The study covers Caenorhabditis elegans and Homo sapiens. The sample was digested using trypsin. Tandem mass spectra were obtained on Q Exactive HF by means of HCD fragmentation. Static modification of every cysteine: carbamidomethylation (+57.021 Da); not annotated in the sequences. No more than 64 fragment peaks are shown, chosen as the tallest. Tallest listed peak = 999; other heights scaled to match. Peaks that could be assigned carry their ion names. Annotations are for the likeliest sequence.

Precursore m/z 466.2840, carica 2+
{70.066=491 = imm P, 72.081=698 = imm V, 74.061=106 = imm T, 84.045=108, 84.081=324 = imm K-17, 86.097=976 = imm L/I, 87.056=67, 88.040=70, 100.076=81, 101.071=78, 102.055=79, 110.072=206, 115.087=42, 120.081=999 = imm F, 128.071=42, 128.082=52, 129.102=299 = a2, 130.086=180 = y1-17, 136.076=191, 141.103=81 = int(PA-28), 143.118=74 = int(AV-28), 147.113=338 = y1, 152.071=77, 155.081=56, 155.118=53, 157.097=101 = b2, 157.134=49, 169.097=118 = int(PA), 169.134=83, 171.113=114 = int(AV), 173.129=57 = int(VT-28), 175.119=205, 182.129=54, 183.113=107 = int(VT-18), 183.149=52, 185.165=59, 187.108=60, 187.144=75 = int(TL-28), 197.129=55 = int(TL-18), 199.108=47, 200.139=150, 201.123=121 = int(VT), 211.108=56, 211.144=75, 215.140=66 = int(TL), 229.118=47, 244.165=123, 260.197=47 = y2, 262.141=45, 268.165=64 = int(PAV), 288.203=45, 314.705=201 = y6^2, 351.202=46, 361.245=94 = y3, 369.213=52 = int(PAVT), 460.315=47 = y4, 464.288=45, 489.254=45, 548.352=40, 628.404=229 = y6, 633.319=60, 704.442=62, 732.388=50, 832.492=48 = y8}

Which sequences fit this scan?
VGFPAVTLK (confidence 99%)

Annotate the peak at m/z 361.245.
Identity of m/z 361.245: y3 - the last 3 residues (TLK), charge 1+.

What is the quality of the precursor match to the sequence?
The m/z should be 466.2842 in theory, so the error is -0.4 ppm.

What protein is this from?
Ig-like domain-containing protein (igcm-3, A0A8S4QC16, Caenorhabditis elegans), residues 99 to 107.